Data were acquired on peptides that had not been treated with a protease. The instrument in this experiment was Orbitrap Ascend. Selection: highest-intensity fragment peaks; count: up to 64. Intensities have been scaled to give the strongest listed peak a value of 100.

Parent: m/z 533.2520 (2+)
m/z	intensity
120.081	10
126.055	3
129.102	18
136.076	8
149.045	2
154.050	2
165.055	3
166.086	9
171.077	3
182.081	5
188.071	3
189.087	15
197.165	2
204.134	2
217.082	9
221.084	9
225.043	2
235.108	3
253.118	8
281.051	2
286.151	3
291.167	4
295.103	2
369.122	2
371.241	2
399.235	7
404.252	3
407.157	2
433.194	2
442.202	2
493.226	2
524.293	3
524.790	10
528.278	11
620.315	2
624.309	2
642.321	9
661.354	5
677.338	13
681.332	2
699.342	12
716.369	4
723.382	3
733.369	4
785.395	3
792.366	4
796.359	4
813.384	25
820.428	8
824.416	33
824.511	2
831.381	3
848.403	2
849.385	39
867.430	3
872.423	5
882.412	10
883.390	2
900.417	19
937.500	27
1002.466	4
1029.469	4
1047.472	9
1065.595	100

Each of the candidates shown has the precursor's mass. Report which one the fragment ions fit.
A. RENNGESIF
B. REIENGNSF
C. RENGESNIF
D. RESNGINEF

B fits best.

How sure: 99%
Peak identities: y1 (166.086) | y2 (253.118) | b2 (286.151) | b3 (399.235) | b4 (528.278) | b5 (642.321) | b6 (699.342) | b7 (813.384) | b8 (900.417) | y2-H2O (235.108) | y4-NH3 (407.157) | b5-H2O (624.309) | b6-H2O (681.332) | b7-NH3 (796.359) | b8-H2O (882.412) | b8-NH3 (883.390) | b8-NH3++ (442.202) | a3 (371.241) | a7 (785.395) | a8 (872.423) | F immonium (120.081)
Probably co-isolated: KLYEQLSGK [z=2] - y2 (204.134) | y3 (291.167) | y4 (404.252) | y6 (661.354) | y7 (824.416) | y8 (937.500)